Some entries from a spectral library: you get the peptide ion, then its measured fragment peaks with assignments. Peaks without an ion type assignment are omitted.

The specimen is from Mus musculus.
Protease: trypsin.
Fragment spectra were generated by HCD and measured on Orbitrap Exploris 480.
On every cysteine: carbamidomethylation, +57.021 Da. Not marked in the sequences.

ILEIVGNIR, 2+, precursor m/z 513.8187
* 175.119 0.182 "y1"
* 199.181 0.601 "a2"
* 215.140 0.074 "internal-LE-CO"
* 227.176 0.388 "b2"
* 243.134 0.106 "internal-LE"
* 356.219 0.196 "b3"
* 459.268 0.283 "y4"
* 558.336 0.396 "y5"
* 671.420 0.370 "y6"
* 783.440 0.130 "y7-NH3"
* 800.463 1.000 "y7"
* 913.551 0.161 "y8"
Probability correct: 0.99

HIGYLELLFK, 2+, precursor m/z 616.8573
* 110.071 0.796 "immonium H"
* 120.081 0.608 "immonium F"
* 129.102 0.237 "y1-H2O"
* 130.086 0.103 "y1-NH3"
* 136.076 0.215 "immonium Y"
* 147.113 0.323 "y1"
* 215.139 0.060 "internal-LE-CO"
* 223.156 1.000 "a2"
* 243.133 0.051 "internal-LE"
* 251.151 0.467 "b2"
* 276.172 0.051 "y2-H2O"
* 294.182 0.220 "y2"
* 407.267 0.087 "y3"
* 463.221 0.077 "internal-GYLE"
* 520.350 0.079 "y4"
* 713.359 0.177 "b6"
* 798.452 0.049 "a7"
* 826.444 0.261 "b7"
* 939.531 0.188 "b8"
* 982.562 0.821 "y8"
* 1095.643 0.263 "y9"
Probability correct: 0.99